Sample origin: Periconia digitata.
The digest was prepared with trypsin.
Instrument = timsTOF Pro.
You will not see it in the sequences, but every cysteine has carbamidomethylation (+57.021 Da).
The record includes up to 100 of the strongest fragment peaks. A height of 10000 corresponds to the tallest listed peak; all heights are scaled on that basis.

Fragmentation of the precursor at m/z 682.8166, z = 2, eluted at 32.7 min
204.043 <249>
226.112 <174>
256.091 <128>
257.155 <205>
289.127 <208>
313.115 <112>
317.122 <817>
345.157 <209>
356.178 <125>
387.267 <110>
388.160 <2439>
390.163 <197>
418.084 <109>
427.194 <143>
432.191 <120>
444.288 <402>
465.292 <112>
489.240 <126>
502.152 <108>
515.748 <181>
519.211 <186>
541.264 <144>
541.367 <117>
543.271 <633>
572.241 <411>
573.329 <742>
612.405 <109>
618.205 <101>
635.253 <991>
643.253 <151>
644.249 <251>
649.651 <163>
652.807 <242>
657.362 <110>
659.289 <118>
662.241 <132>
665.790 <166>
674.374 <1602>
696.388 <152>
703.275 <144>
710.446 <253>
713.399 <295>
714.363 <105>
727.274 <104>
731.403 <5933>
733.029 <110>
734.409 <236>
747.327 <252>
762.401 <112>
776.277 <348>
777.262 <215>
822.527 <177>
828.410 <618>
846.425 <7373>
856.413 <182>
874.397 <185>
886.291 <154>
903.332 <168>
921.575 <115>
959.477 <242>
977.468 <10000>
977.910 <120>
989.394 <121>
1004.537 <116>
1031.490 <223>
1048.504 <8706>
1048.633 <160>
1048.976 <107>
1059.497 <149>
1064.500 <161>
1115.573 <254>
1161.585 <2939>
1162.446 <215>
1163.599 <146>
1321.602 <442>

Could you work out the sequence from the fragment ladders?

The precursor at m/z 682.8166 with charge 2+ has a neutral mass of 1363.619 Da.

y ions in order from the C-terminus, measured from water plus a proton (19.018):
y 387.267: +368.249 = a stretch that the mass alone does not identify
y 444.288: +57.021 = G
y 573.329: +129.041 = E
y 674.374: +101.045 = T
y 731.403: +57.029 = G
y 846.425: +115.022 = D
y 977.468: +131.043 = M
y 1048.504: +71.036 = A
y 1161.585: +113.081 = L/I
Subtracting the last y ion from MH+: 203.04 = C(+57.02) with the terminal +43.01

Take a proton (1.007) as the start and read the b series from the N-terminus:
b1 204.043: +203.036 = C(+57.02) with the terminal +43.01
b2 317.122: +113.079 = L/I
b3 388.160: +71.038 = A
b4 519.211: +131.051 = M

Sequence with mass gaps: (+43.01)-CLAMDGTEG<368.249>. Read L as L or I.

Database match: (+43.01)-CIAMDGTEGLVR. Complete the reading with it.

LVR weighs 368.254, for the gap of 368.249.
Its calculated mass is 1363.622 Da, and the precursor gives 1363.619.

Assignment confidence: 90%
Fragment ions:
b1 204.043
y2-NH3 257.155
a2 289.127
b2 317.122
y3 387.267
b3 388.160
y4 444.288
y9²⁺ 489.240
y10-H2O²⁺ 515.748
b4 519.211
y5 573.329
y6-NH3 657.362
y6 674.374
y7-H2O 713.399
y7-NH3 714.363
y7 731.403
y8-H2O 828.410
y8 846.425
b8-H2O 903.332
y9-H2O 959.477
y9 977.468
y10-NH3 1031.490
y10 1048.504
y11 1161.585